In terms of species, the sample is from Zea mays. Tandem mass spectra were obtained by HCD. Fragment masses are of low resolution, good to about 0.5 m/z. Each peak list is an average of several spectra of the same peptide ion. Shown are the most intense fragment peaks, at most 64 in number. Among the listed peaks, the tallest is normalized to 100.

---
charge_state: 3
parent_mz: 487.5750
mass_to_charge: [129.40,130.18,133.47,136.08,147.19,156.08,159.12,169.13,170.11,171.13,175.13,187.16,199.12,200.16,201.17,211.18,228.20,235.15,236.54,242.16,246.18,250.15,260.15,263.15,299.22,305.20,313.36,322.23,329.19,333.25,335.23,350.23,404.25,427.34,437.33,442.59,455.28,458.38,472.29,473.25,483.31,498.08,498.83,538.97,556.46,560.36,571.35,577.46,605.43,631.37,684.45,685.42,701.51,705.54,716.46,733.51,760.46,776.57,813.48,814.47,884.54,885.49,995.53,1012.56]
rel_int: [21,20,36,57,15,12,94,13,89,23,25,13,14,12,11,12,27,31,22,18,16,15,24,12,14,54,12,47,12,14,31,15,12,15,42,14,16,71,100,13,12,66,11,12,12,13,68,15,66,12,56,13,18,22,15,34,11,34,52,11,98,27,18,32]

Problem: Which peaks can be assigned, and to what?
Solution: {"175.13": "y1", "335.23": "y2", "472.29": "y3", "571.35": "y4", "684.45": "y5", "813.48": "y6", "884.54": "y7", "1012.56": "y8", "556.46": "y9 2+", "350.23": "b2", "577.46": "b4", "455.28": "y3-NH3", "995.53": "y8-NH3", "560.36": "b4-NH3", "322.23": "a2", "136.08": "imm(Y)", "159.12": "imm(W)", "473.25": "y3 isotope", "685.42": "y5 isotope", "814.47": "y6 isotope", "885.49": "y7 isotope"}

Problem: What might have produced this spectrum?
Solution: WYVQAELVHC(cam)R [firm]

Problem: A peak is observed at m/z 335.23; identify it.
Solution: m/z 335.23 corresponds to y2, i.e. the last 2 residues (CR), charge 1+.

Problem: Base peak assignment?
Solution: For m/z 472.29, the assignment is y3: the last 3 residues (HCR), charge 1+.

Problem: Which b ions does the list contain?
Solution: b2 and b4.